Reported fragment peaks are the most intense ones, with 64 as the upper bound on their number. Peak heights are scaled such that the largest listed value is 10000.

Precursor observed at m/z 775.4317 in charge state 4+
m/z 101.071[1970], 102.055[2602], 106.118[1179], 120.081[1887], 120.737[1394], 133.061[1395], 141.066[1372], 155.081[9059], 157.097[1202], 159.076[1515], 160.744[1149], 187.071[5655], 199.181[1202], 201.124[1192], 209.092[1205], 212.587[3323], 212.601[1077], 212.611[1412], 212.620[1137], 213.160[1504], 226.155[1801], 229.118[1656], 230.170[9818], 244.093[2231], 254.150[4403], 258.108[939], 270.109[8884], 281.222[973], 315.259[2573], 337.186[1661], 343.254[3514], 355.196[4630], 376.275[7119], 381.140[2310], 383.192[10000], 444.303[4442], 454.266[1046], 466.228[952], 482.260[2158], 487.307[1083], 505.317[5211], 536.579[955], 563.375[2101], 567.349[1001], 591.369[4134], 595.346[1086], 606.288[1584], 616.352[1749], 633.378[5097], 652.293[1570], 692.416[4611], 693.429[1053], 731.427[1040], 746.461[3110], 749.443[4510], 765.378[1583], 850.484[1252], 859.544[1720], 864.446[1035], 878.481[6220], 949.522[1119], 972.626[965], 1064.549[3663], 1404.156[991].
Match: [TMT6plex]-ITFTGEADQAPGVEPGDIVLLLQEK[TMT6plex]
Est. probability: 99%
Elemental formula: C134[13C]8H230N30[15N]2O44
Monoisotopic mass: 3097.6953 Da
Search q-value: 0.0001
Order not shown by the fragments: Q9-V19
Interpreted peaks: 101.071 = imm. Q; 102.055 = imm. E; 120.081 = imm. F; 230.170 = tag ion; 254.150 = internal PGV; 258.108 = internal GEA; 270.109 = internal PGD; 315.259 = a1; 343.254 = b1; 376.275 = y1; 383.192 = internal PGVE; 444.303 = b2; 482.260 = internal PGDIV; 487.307 = y2-H2O; 505.317 = y2; 563.375 = a3; 591.369 = b3; 595.346 = internal PGDIVL; 616.352 = y3-NH3; 633.378 = y3; 692.416 = b4; 731.427 = b5-H2O; 746.461 = y4; 749.443 = b5; 850.484 = a6; 859.544 = y5; 878.481 = b6; 949.522 = b7; 972.626 = y6; 1064.549 = b8

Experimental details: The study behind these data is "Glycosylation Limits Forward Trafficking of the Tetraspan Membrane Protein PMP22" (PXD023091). The sample analysed here came from Homo sapiens. Experimental condition: strain: HEK293; material: cell lysate; treatment: anti-myc co-immunoprecipitation (PMP22 bait); extract: anti-myc immunoprecipitate; method: TMT 6-plex, MudPIT LC-MS/MS. Cleavage enzyme: trypsin. Ion dissociation was performed by HCD.